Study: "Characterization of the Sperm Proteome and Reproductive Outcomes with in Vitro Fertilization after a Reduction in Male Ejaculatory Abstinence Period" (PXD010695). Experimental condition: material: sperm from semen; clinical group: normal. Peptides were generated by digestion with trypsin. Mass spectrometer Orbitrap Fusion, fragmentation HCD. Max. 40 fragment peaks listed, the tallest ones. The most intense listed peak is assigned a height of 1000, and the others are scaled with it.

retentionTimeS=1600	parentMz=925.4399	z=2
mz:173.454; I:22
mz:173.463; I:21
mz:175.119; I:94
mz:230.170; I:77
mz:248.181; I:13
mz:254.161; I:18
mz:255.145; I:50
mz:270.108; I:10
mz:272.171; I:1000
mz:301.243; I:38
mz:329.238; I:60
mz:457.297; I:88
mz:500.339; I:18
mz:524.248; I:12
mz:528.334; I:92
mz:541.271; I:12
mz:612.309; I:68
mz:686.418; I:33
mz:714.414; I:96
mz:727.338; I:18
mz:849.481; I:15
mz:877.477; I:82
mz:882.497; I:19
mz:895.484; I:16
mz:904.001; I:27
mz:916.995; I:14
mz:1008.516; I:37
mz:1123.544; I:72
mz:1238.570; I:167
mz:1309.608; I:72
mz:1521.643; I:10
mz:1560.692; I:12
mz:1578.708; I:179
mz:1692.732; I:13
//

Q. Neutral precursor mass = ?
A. 1848.865 Da. Working: subtract the proton mass 1.00728 from the m/z, then multiply by 2.

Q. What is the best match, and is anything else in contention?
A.
- (+229.16)-VQAWYMDDAPGDPR, probability 0.99

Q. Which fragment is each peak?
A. y1 = 175.119, tag ion = 230.170, y2-H2O = 254.161, y2-NH3 = 255.145, internal PGD = 270.108, y2 = 272.171, a1 = 301.243, b1 = 329.238, b2 = 457.297, a3 = 500.339, y5-NH3 = 524.248, b3 = 528.334, y5 = 541.271, y6 = 612.309, a4 = 686.418, b4 = 714.414, y7 = 727.338, a5 = 849.481, b5 = 877.477, b6 = 1008.516, b7 = 1123.544, b8 = 1238.570, b9 = 1309.608, y13 = 1521.643, b12-H2O = 1560.692, b12 = 1578.708

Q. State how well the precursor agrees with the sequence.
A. From the calculated m/z, 925.4407, an error of -0.8 ppm follows.